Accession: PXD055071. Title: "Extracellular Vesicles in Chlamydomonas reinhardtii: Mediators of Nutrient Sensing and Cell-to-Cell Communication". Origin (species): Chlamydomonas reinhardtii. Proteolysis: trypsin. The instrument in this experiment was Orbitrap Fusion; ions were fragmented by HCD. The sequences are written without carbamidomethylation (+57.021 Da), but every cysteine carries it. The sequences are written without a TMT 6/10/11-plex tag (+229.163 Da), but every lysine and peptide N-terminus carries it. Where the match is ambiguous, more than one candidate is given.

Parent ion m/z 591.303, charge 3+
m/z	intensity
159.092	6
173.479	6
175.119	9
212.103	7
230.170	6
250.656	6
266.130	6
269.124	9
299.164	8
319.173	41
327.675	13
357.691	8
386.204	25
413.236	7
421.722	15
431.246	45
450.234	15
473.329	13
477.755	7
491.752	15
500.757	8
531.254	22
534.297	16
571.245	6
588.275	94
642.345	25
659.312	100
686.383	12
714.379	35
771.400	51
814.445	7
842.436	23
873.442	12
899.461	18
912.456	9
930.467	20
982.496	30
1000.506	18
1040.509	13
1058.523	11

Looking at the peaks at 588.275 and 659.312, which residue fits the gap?
The gap comes to 71.037. The residue that fits is alanine (A), residue mass 71.037.

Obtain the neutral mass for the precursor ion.
It is 1770.887 Da, since (m/z − 1.00728) × 3 gives that value.

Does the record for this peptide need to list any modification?
No.

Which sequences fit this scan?
GGSPWGAGTLAGPDGSR
Confidence: confident, 99%

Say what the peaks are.
175.119 -> y1 | 319.173 -> y3 | 531.254 -> y5 | 266.130 -> y5(2+) | 588.275 -> y6 | 659.312 -> y7 | 873.442 -> y9 | 930.467 -> y10 | 1058.523 -> y12 | 431.246 -> b3 | 714.379 -> b5 | 771.400 -> b6 | 842.436 -> b7 | 899.461 -> b8 | 1000.506 -> b9 | 571.245 -> y6-17 | 912.456 -> y10-18 | 1040.509 -> y12-18 | 413.236 -> b3-18 | 982.496 -> b9-18 | 686.383 -> a5 | 814.445 -> a7 | 159.092 -> imm(W) | 230.170 -> whole tag

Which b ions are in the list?
b3, b5, b6, b7, b8 and b9.